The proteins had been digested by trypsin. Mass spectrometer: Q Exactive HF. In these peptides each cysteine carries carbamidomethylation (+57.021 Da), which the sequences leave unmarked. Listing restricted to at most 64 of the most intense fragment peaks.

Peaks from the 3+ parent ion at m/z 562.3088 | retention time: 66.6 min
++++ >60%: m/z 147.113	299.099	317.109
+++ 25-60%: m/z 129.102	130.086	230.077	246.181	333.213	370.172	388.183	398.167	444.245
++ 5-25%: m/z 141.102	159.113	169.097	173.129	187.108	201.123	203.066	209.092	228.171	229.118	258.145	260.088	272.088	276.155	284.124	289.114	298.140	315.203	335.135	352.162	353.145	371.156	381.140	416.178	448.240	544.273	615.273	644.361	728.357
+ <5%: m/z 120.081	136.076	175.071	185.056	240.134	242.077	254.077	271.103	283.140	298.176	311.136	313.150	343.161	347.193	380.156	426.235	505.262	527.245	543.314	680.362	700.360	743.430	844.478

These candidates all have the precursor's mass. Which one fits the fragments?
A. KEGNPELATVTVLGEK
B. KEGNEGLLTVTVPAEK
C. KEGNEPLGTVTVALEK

B, peptide KEGNEGLLTVTVPAEK. Tally of matched b and y ions: 3 for A, 11 for B and 3 for C.

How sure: 99%
Peak identities: y1-H2O+ (129.102), y1-NH3+ (130.086), y1+ (147.113), b2-H2O+ (240.134), b2+ (258.145), y2+ (276.155), b3-NH3+ (298.140), y3+ (347.193), y4-H2O+ (426.235), y4+ (444.245), y5+ (543.314), b6+ (615.273), y6+ (644.361), a7+ (700.360), b7+ (728.357), y7+ (743.430), y8+ (844.478)